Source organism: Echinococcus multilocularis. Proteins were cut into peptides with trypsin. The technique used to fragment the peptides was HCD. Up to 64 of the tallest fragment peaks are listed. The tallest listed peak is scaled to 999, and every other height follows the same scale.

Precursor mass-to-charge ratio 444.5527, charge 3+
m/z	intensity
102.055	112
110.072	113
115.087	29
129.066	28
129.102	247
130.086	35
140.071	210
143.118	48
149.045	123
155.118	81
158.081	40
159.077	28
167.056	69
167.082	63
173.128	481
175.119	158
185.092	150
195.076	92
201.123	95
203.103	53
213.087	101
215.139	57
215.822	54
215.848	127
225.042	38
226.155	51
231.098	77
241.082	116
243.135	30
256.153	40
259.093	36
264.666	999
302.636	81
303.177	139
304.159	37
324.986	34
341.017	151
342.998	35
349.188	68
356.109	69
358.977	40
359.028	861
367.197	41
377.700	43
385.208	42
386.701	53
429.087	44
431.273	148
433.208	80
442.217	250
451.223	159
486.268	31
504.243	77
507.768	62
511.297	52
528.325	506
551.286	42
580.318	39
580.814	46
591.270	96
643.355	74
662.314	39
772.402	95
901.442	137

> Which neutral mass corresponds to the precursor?
1330.636 Da, obtained as 3 × (m/z − 1.00728).

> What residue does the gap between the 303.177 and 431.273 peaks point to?
That is a gap of 128.096, so it matches lysine (K) (residue mass 128.095).

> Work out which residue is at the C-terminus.
R = arginine.

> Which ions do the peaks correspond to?
102.055 a1 | 173.128 int(SI-CO) | 175.119 y1 | 201.123 int(SI) | 203.103 a2 | 213.087 b2-H2O | 215.139 int(IE-CO) | 226.155 int(PK) | 231.098 b2 | 241.082 int(EE-H2O) | 243.135 int(IE) | 256.153 y4-NH3²⁺ | 259.093 int(EE) | 264.666 y4²⁺ | 303.177 y2 | 377.700 y6-H2O²⁺ | 386.701 y6²⁺ | 431.273 y3 | 442.217 y7-H2O²⁺ | 451.223 y7²⁺ | 507.768 y8²⁺ | 511.297 y4-NH3 | 528.325 y4 | 551.286 y9²⁺ | 643.355 y5 | 772.402 y6 | 901.442 y7

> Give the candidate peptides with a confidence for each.
ETSIEEDPKQR
ID confidence: 99%
Further peaks fit a co-eluting peptide: LKEETAASAEER [z=3] - 304.159 y2 | 433.208 y3 | 504.243 y4 | 591.270 y5 | 662.314 y6